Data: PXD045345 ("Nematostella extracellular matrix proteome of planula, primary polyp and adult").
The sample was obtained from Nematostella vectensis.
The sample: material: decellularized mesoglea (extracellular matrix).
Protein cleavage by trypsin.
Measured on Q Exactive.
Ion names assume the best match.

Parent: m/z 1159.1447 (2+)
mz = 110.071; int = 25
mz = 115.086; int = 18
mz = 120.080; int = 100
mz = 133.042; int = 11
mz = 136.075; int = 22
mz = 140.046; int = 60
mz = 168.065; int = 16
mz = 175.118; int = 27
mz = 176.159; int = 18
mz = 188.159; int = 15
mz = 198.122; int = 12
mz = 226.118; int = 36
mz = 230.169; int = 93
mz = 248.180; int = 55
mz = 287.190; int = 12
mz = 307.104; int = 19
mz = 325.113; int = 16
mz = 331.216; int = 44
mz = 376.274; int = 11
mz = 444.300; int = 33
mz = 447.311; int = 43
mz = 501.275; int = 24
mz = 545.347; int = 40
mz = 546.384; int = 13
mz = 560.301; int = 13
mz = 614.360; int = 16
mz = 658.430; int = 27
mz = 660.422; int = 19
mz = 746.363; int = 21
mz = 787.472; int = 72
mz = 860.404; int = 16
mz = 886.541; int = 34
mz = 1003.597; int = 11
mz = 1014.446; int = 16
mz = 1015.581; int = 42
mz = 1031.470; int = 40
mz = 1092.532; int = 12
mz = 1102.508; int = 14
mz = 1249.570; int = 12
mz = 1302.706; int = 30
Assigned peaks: 447.311: y(2), 546.384: y(3), 660.422: y(4), 1003.597: y(7), 1302.706: y(10), 331.216: b(1), 444.300: b(2), 545.347: b(3), 658.430: b(4), 787.472: b(5), 886.541: b(6), 1015.581: b(7), 230.169: whole tag
Proposed sequence: [TMT6plex]-TITLEVEPSDTIENVK[TMT6plex]A [near certain]
Modifications: a TMT 6/10/11-plex tag on the N-terminus and a TMT 6/10/11-plex tag on K16; Theoretical neutral mass: 2316.2830 Da; Precursor error: -3.5 ppm; Cleavages seen: 11 of 16; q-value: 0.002; Measured neutral mass: 2316.275 Da; Specificity: one end was not made by the enzyme; Residues whose order the peaks leave open: P8-D10, T11-E13, K16-A17